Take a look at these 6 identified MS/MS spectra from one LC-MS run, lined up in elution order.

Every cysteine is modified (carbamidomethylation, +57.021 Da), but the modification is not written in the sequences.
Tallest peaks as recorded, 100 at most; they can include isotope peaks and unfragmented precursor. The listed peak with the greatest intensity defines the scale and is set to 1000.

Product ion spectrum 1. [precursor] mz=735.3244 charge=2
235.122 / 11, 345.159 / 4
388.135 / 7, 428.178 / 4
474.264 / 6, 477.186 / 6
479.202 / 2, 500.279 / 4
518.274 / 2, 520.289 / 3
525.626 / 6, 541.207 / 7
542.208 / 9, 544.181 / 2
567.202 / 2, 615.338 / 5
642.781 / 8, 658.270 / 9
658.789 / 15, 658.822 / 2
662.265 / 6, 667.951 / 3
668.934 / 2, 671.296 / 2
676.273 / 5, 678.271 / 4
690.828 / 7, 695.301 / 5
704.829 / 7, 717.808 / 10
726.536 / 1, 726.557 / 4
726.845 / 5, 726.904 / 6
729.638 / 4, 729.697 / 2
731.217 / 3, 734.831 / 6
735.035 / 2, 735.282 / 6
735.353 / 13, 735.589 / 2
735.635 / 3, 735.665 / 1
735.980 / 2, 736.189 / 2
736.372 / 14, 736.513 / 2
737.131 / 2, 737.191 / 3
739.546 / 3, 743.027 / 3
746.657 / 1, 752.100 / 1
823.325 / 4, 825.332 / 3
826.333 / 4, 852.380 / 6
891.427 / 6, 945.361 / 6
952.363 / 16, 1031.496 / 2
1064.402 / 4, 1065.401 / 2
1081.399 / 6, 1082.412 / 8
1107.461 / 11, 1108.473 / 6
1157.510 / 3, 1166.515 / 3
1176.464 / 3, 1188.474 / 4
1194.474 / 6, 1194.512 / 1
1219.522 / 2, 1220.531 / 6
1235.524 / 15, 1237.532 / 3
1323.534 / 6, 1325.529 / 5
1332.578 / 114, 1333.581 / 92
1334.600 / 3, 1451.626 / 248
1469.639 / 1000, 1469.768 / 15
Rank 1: HPQDSEEEELEK
Estimated probability: 90%
Also possible: none
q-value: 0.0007
Neutral mass: 1468.634 Da
Residues the ladder does not order: D4-E7, L10-E11
Annotation: [(235.122, "b2"), (541.207, "b9++"), (662.265, "b11++"), (676.273, "b6-H2O"), (823.325, "b7"), (952.363, "b8"), (1081.399, "b9"), (1107.461, "y9"), (1108.473, "y9 isotope"), (1235.524, "y10"), (1323.534, "b11"), (1332.578, "y11"), (1333.581, "y11 isotope"), (1469.639, "prec")]

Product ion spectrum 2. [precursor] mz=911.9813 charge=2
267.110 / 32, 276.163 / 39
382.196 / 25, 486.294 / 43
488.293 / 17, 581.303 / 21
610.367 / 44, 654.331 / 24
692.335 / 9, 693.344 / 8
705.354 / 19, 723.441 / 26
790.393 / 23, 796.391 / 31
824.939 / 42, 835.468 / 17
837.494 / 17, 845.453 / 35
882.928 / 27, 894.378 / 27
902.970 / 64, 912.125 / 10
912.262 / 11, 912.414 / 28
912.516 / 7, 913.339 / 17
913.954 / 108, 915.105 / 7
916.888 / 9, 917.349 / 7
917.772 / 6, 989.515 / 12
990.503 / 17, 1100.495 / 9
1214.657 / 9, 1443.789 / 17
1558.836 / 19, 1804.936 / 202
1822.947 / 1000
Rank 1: EHITQTFENIHNLVK
Estimated probability: 90%
Also possible: none
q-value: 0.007
Neutral mass: 1821.948 Da
Residues the ladder does not order: E1-H2, I3-Q5, T6-E8, H11-K15
Annotation: [(267.110, "b2"), (610.367, "y5"), (692.335, "b6-H2O"), (723.441, "y6"), (837.494, "y7"), (902.970, "prec-H2O++"), (1100.495, "b9"), (1214.657, "y10"), (1822.947, "prec")]

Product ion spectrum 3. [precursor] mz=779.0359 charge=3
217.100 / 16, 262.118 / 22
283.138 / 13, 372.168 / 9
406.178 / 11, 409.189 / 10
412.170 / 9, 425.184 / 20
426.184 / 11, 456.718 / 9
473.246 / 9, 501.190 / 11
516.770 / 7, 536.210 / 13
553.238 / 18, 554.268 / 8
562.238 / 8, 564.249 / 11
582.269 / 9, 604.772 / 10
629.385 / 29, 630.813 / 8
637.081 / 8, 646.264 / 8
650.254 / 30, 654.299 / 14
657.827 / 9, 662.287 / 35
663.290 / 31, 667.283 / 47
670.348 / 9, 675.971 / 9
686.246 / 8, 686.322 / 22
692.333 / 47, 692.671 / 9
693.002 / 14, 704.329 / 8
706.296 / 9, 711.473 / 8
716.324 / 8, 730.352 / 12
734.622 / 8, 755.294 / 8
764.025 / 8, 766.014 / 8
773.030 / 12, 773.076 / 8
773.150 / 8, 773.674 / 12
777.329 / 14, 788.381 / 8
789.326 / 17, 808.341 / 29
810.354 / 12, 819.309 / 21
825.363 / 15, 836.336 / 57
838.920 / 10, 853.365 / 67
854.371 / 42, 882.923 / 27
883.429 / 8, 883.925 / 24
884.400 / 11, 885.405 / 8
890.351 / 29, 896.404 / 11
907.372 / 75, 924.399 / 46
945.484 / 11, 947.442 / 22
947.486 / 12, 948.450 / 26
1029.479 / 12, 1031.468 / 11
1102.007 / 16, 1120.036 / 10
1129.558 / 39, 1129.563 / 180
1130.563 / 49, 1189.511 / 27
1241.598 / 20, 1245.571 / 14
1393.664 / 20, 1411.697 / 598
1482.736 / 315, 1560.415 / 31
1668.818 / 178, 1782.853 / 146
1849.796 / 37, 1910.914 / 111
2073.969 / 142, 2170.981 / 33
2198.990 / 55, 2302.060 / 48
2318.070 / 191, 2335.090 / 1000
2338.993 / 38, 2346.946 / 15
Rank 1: FNYQNWAPGQPSNSDHFVVK
Estimated probability: 90%
Also possible: none
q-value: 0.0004
Neutral mass: 2334.086 Da
Residues the ladder does not order: F1-N2, G9-Q10, P11-S12, N13-D15, H16-K20
Annotation: [(262.118, "b2"), (283.138, "internal PGQ"), (372.168, "internal NWA"), (425.184, "b3"), (426.184, "b3 isotope"), (473.246, "y8++"), (501.190, "internal PSNSD"), (536.210, "b4-NH3"), (553.238, "b4"), (629.385, "y5"), (650.254, "b5-NH3"), (657.827, "y12++"), (667.283, "b5"), (773.030, "prec-H2O+++"), (825.363, "a6"), (836.336, "b6-NH3"), (853.365, "b6"), (854.371, "b6 isotope"), (882.923, "y16-H2O++"), (883.429, "y16-H2O++ isotope"), (896.404, "a7"), (907.372, "b7-NH3"), (924.399, "b7"), (945.484, "y8"), (947.442, "y17-NH3++"), (1129.563, "y10"), (1130.563, "y10 isotope"), (1189.511, "b10-NH3"), (1411.697, "y13"), (1482.736, "y14"), (1668.818, "y15"), (1782.853, "y16"), (1910.914, "y17"), (2073.969, "y18"), (2170.981, "b19-H2O"), (2335.090, "prec")]

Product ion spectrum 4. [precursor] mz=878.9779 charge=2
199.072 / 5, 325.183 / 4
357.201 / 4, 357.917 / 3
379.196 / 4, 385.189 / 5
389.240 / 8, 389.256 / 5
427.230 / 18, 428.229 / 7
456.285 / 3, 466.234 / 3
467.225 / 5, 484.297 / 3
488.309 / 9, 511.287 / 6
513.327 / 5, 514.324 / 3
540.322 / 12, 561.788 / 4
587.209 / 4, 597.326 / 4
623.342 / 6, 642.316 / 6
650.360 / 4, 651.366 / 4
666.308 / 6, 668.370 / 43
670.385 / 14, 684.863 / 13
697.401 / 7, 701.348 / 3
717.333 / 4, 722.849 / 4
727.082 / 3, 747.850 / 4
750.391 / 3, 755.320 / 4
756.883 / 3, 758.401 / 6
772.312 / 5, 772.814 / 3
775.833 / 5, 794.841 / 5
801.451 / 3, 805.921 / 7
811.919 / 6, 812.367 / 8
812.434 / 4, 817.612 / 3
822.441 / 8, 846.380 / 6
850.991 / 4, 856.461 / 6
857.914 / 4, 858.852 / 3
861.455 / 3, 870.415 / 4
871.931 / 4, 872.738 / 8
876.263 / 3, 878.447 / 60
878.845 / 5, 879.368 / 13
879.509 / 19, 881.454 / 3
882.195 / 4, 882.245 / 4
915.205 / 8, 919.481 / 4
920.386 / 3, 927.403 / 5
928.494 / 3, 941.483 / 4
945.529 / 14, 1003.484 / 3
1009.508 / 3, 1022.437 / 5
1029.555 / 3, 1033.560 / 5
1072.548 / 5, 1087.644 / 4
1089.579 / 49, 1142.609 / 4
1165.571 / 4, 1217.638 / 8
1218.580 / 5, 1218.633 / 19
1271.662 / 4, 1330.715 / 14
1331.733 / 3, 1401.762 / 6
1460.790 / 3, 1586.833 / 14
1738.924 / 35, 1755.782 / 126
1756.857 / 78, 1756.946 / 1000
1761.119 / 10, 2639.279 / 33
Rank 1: LGAGGALQGSQSLEVLEK
Estimated probability: 90%
Also possible: none
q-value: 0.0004
Neutral mass: 1755.941 Da
Residues the ladder does not order: G9-S10, Q11-E14, L16-K18
Annotation: [(389.240, "y3"), (427.230, "b6"), (488.309, "y4"), (540.322, "b7"), (650.360, "b8-H2O"), (668.370, "b8"), (758.401, "y15++"), (812.434, "b10"), (822.441, "y17++"), (928.494, "y8-NH3"), (945.529, "y8"), (1009.508, "b12-H2O"), (1072.548, "y10-NH3"), (1089.579, "y10"), (1217.638, "y11"), (1330.715, "y12"), (1401.762, "y13"), (1586.833, "y16"), (1756.946, "prec")]

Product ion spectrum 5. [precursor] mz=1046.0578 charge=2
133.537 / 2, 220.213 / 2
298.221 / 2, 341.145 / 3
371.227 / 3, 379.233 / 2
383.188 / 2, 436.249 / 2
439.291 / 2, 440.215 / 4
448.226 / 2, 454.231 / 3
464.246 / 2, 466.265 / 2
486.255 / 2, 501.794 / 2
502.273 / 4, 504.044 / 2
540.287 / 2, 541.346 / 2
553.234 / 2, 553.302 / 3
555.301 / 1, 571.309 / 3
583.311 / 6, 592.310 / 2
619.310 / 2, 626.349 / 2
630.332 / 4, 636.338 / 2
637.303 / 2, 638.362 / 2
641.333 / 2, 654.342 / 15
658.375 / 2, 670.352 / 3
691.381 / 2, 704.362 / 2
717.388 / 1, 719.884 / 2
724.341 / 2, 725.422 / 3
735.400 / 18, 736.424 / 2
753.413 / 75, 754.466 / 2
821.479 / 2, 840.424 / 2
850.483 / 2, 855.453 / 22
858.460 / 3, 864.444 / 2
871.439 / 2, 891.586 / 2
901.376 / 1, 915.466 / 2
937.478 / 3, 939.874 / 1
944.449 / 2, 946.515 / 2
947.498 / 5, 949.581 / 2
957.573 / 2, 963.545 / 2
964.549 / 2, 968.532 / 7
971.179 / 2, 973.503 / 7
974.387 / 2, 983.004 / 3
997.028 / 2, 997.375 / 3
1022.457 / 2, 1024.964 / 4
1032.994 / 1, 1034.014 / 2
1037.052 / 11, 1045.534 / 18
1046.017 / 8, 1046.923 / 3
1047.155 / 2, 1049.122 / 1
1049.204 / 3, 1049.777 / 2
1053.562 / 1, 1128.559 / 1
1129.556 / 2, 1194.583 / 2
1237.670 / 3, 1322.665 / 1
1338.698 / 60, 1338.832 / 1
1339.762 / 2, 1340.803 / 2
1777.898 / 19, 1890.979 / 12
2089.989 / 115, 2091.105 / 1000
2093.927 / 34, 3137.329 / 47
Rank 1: VTLGPDAVPICLPQQHFAK
Estimated probability: 90%
Also possible: none
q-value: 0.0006
Neutral mass: 2090.101 Da
Residues the ladder does not order: V1-T2, P5-D6, P9-I10, P13-Q14, H16-F17, A18-K19
Annotation: [(371.227, "b4"), (502.273, "y4"), (583.311, "b6"), (626.349, "a7"), (630.332, "y5"), (636.338, "b7-H2O"), (654.342, "b7"), (725.422, "a8"), (735.400, "b8-H2O"), (753.413, "b8"), (855.453, "y7"), (937.478, "b17++"), (963.545, "b10"), (964.549, "b10 isotope"), (968.532, "y8"), (1037.052, "prec-H2O++"), (1128.559, "y9"), (1129.556, "y9 isotope"), (1338.698, "y11"), (1777.898, "y16"), (1890.979, "y17"), (2091.105, "prec")]

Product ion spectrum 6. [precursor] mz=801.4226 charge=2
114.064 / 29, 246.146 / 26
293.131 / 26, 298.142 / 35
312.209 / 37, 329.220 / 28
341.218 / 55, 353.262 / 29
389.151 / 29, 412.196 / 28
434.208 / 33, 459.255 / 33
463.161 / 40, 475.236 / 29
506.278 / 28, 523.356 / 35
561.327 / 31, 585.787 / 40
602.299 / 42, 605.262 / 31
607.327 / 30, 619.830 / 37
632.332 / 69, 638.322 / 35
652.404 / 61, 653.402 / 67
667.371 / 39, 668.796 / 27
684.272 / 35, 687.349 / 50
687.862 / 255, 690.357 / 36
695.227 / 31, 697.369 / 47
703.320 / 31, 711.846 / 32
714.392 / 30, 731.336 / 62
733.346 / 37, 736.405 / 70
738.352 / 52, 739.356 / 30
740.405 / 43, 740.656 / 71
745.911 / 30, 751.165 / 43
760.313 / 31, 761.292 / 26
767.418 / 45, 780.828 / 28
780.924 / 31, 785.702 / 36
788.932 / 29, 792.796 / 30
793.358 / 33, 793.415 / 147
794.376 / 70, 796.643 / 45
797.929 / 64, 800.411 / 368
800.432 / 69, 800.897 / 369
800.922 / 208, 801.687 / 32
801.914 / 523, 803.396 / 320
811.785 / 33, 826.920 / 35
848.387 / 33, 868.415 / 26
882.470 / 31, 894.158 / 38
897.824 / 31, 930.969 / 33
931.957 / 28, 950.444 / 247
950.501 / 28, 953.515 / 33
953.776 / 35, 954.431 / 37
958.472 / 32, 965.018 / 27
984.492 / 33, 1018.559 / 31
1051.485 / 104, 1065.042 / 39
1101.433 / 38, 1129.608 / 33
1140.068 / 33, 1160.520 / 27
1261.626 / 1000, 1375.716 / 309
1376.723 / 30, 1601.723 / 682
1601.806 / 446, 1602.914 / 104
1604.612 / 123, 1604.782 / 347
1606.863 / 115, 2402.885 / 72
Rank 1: VQLPITPDMTPSFR
Estimated probability: 99%
Also possible: none
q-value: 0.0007
Neutral mass: 1600.831 Da
Residues the ladder does not order: V1-Q2, P4-I5, P7-D8, P11-R14
Annotation: [(341.218, "b3"), (506.278, "y4"), (607.327, "y5"), (652.404, "b6"), (687.862, "y12++"), (738.352, "y6"), (739.356, "y6 isotope"), (950.444, "y8"), (1051.485, "y9"), (1261.626, "y11")]

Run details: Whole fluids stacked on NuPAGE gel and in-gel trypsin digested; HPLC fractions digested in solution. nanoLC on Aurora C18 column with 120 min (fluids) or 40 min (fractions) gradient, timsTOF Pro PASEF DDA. Sample details: organism: Oncorhynchus mykiss. The protease here was trypsin. The instrument in this experiment was timsTOF Pro.